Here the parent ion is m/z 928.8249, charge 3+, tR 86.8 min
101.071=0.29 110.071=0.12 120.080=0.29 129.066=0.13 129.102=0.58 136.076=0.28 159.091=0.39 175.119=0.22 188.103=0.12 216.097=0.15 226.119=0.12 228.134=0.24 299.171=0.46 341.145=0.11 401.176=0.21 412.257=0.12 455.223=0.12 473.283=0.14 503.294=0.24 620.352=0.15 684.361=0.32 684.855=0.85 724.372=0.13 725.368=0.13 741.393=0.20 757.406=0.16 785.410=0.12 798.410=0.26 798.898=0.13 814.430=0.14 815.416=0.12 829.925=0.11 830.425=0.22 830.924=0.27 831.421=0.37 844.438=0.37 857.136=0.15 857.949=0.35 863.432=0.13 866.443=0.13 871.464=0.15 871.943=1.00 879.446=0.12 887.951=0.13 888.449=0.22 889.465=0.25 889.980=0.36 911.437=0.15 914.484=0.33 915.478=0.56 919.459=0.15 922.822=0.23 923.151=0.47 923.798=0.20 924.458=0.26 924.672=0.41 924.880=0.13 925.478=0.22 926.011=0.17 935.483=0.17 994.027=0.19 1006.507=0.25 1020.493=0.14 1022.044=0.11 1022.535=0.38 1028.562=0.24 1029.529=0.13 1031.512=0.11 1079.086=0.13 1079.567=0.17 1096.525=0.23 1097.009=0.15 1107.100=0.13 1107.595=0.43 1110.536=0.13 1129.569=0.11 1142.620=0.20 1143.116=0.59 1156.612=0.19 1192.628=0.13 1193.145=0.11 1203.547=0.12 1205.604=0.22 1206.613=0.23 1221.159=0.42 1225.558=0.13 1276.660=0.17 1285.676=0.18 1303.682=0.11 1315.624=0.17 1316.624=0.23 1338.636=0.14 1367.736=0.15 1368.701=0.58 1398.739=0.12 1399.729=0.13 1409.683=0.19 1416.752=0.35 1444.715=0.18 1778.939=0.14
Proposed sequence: NTQGVAGLGHAPISLPN(deam)QLASHFGLQR
Est. probability: 80%
Alternatives: NTQGVAGLGHAPISLPNQ(deam)LASHFGLQR, probability 15%
Localization is not certain.
Peaks accounted for, taking the likeliest candidate:
m/z 101.071: Q immonium
m/z 110.071: H immonium
m/z 120.080: F immonium
m/z 129.066: internal AG
m/z 175.119: y1
m/z 188.103: a2
m/z 216.097: b2
m/z 228.134: internal GVA
m/z 299.171: internal GLQ
m/z 341.145: internal PN(deam)Q
m/z 401.176: b4
m/z 473.283: y4
m/z 620.352: y5
m/z 684.855: y12++
m/z 724.372: b8-NH3
m/z 741.393: b8
m/z 757.406: y6
m/z 798.410: b9
m/z 844.438: y7
m/z 889.980: y16++
m/z 915.478: y8
m/z 922.822: p-H2O+++
m/z 923.151: p-NH3+++
m/z 935.483: b10
m/z 994.027: y18++
m/z 1006.507: b11
m/z 1022.535: y19++
m/z 1028.562: y9
m/z 1079.086: y20++
m/z 1107.595: y21++
m/z 1143.116: y22++
m/z 1156.612: y10
m/z 1192.628: y23++
m/z 1221.159: y24++
m/z 1276.660: y25-NH3++
m/z 1285.676: b14-H2O
m/z 1303.682: b14
m/z 1368.701: y12
m/z 1398.739: b15-H2O
m/z 1399.729: b15-NH3
m/z 1416.752: b15
m/z 1778.939: y16

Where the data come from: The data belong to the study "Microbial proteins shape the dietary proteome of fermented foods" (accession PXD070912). Proteolysis: trypsin. Fragmentation was carried out by HCD, with Orbitrap Exploris 480 as the instrument.